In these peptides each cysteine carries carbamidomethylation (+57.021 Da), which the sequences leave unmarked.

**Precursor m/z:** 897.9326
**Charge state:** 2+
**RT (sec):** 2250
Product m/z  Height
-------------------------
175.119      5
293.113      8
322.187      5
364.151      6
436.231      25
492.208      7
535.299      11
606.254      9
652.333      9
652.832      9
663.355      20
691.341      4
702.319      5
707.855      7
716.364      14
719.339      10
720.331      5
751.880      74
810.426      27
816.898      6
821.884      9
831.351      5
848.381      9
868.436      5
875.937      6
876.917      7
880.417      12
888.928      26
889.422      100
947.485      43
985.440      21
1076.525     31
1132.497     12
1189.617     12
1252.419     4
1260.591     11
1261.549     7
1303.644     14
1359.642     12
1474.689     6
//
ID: YEAQNLEHFQVNFR
Est. probability: 99%
Alternatives: none found
Chemical formula: C81H115N23O24
Error: +1.2 ppm
Share of listed intensity explained: 87%
Observed mass: 1793.851 Da
Fragment annotation: y_1 (175.119); y_2 (322.187); y_3 (436.231); y_4 (535.299); y_5 (663.355); y_6 (810.426); y_7 (947.485); y_8 (1076.525); y_9 (1189.617); y_10 (1303.644); y_10++ (652.333); y_11++ (716.364); y_12++ (751.880); b_2 (293.113); b_3 (364.151); b_4 (492.208); b_5 (606.254); b_6 (719.339); b_7 (848.381); b_8 (985.440); b_9 (1132.497); b_11 (1359.642); y_11-NH3++ (707.855); b_6-NH3 (702.319); b_7-NH3 (831.351); a_6 (691.341); parent-H2O++ (888.928); parent-NH3++ (889.422); y_10++ isotope (652.832)

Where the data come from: Sample details: run type: standard. Fragmentation type: HCD. The peptides are synthetic standards.